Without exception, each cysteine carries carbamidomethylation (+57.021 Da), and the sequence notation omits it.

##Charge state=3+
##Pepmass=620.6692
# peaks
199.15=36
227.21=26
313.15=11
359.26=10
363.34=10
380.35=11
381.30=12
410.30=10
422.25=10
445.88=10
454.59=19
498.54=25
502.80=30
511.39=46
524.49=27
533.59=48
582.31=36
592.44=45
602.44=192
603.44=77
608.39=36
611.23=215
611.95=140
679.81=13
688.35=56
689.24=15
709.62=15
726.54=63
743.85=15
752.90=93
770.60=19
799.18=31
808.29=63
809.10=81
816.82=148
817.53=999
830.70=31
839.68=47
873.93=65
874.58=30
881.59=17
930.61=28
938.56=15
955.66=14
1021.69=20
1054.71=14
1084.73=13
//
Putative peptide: IIEENR(+10)QQIQDTLNK(+8) (99%)
PTMs: a heavy SILAC label on R6 and a heavy SILAC label on K15
Formula: C65[13C]12H132N18[15N]6O28
Precursor mass error: -0.5 ppm
Explained intensity: 49%
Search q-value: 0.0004
Protein match: Homoserine dehydrogenase (metL, A0A0H3K8E1)
Position in protein: 21-35
Organism: Staphylococcus aureus
Observed mass: 1858.986 Da
Order not fixed by the main ion series: N5-Q8, Q10-K15
Annotated peaks: 817.53 (y13²⁺) | 752.90 (y12²⁺) | 873.93 (y14²⁺) | 726.54 (y6) | 688.35 (y11²⁺) | 839.68 (y7) | 511.39 (b8²⁺) | 199.15 (a2) | 582.31 (b5-NH3) | 227.21 (b2)

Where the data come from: This one is from Staphylococcus aureus subsp. aureus str. Newman. Proteins were subjected to digestion with trypsin. Low-resolution MS/MS; allow 0.5 m/z on fragment masses.